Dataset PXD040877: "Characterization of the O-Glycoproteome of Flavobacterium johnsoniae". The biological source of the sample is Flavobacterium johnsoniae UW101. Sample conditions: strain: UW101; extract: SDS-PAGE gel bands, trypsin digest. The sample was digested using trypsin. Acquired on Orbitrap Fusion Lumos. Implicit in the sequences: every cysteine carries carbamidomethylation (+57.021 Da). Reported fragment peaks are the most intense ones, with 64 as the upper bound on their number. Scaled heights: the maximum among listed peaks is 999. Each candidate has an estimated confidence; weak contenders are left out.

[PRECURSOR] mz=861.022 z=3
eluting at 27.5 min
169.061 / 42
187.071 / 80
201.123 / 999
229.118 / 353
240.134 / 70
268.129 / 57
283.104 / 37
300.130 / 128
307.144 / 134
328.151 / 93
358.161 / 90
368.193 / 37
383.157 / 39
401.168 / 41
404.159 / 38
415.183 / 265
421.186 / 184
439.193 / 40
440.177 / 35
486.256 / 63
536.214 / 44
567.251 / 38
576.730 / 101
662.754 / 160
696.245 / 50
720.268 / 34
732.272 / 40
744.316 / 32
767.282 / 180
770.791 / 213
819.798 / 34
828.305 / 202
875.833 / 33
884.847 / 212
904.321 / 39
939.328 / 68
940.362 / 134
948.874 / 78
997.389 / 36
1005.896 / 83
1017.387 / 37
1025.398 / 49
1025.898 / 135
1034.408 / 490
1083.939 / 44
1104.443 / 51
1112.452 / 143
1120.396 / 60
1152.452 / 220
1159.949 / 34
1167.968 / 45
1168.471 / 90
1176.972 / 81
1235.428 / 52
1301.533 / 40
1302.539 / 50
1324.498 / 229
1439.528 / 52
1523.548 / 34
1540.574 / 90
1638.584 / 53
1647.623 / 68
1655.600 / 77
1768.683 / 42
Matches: {"DIEGVGNQLDTDGDGRGDACDNCK": "confident"}
Elemental formula: C98H157N33O45S2
Calculated monoisotopic mass: 2580.0453 Da
Precursor neutral mass: 2580.044 Da
Stretches of unproven order: D1-I2, G13-D14, G15-R16, G17-D18, C23-K24
Annotation:
y2+: 307.144
y3+: 421.186
y4+: 536.214
y5+: 696.245
y6+: 767.282
y8+: 939.328
y10+: 1152.452
y10++: 576.730
y12+: 1324.498
y12++: 662.754
y13+: 1439.528
y13++: 720.268
y14+: 1540.574
y14++: 770.791
y15+: 1655.600
y15++: 828.305
y16+: 1768.683
y16++: 884.847
y17++: 948.874
y18++: 1005.896
y19++: 1034.408
y20++: 1083.939
y21++: 1112.452
y22++: 1176.972
b2+: 229.118
b3+: 358.161
b4+: 415.183
y3-NH3+: 404.159
y14-NH3+: 1523.548
y15-NH3+: 1638.584
y15-NH3++: 819.798
y16-H2O++: 875.833
y17-NH3++: 940.362
y18-NH3++: 997.389
y19-H2O++: 1025.398
y19-NH3++: 1025.898
y22-H2O++: 1167.968
y22-NH3++: 1168.471
a2+: 201.123
int. EG-H2O: 169.061
int. EG: 187.071
int. GNQ: 300.130